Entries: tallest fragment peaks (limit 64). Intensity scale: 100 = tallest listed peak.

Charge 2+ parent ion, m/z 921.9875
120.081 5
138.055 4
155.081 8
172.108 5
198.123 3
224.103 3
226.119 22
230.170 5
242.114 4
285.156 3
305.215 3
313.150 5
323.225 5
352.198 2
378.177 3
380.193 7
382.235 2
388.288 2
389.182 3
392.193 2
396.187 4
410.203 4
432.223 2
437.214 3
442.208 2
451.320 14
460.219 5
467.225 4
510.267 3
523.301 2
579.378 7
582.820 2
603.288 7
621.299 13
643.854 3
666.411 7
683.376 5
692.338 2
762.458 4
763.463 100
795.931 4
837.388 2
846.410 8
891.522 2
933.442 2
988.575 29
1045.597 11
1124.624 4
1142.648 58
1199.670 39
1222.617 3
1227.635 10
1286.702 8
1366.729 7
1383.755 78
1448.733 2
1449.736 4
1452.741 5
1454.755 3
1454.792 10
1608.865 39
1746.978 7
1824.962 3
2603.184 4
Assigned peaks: 451.320 = y1 +K[TMTpro], 579.378 = y2 +Q, 666.411 = y3 +S, 763.463 = y4 +P, 891.522 = y5 +Q, 988.575 = y6 +P, 1045.597 = y7 +G, 1142.648 = y8 +P, 1199.670 = y9 +G, 1286.702 = y10 +S, 643.854 = y10^2, 1383.755 = y11 +P, 1454.792 = y12 +A, 1608.865 = y14 +PG, 389.182 = b4, 460.219 = b5 +A, 1366.729 = y11-NH3, 683.376 = y11-H2O^2, 795.931 = y14-H2O^2, 442.208 = b5-H2O, 837.388 = b10-H2O, 432.223 = a5, 155.081 = internal PG, 198.123 = internal PQ-CO, 224.103 = internal SPG-H2O, 226.119 = internal PQ, 242.114 = internal SPG, 313.150 = internal QPS, 380.193 = internal PGPQ, 396.187 = internal PSGPG, 410.203 = internal PQPS, 467.225 = internal PGAPSG, 120.081 = imm(F), 305.215 = cleaved tag
Putative IDs:
1. FSPGAPSGPGPQPSQK[TMTpro]: 99%
Chemical formula: C76[13C]7H128N20[15N]2O25
Precursor mass error: +0.4 ppm
Share of listed intensity explained: 80%
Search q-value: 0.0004
Source protein: Zyxin (Zyx, D4A7U1)
Measured neutral mass: 1841.960 Da
Order not fixed by the main ion series: F1-S2, P3-G4

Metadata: Sample from Rattus norvegicus. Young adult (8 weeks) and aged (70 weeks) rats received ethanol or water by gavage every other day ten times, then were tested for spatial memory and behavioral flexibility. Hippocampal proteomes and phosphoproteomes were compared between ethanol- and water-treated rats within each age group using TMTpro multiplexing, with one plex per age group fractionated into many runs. Recorded for this sample: material: hippocampus; time: young adult (8 weeks old at start); tmt mix: ethanol gavage and water gavage rats; fraction: 20. The proteins were cleaved with trypsin. The instrument in this experiment was Q Exactive HF.